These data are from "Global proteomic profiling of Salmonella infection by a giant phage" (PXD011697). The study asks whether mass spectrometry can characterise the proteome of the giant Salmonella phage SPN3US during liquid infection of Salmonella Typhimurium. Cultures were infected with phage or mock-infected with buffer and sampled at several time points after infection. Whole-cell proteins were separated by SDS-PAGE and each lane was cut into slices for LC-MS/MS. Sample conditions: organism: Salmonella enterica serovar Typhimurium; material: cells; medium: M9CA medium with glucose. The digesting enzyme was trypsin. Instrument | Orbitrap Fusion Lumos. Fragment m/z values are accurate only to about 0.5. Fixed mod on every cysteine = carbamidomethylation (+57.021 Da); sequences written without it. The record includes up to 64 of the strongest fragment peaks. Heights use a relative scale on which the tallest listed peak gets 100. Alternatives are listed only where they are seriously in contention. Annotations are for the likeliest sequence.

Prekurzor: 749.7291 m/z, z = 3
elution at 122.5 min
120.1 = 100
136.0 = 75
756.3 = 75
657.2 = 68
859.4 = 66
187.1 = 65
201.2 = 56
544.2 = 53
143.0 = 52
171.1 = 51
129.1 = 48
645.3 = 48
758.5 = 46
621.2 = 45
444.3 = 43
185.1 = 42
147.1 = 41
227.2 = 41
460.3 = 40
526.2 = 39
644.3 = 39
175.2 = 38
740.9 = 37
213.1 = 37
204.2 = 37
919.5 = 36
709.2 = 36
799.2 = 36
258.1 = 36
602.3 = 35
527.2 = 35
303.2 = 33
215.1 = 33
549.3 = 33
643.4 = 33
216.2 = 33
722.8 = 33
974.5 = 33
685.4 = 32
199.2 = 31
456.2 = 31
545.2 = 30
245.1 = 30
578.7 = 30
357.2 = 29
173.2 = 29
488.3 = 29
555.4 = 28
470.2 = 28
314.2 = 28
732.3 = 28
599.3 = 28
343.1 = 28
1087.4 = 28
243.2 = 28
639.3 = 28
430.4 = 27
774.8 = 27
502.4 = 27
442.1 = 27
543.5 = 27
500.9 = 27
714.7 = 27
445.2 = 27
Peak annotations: -
Candidate: no peptide assigned
Precursor neutral mass: 2246.165 Da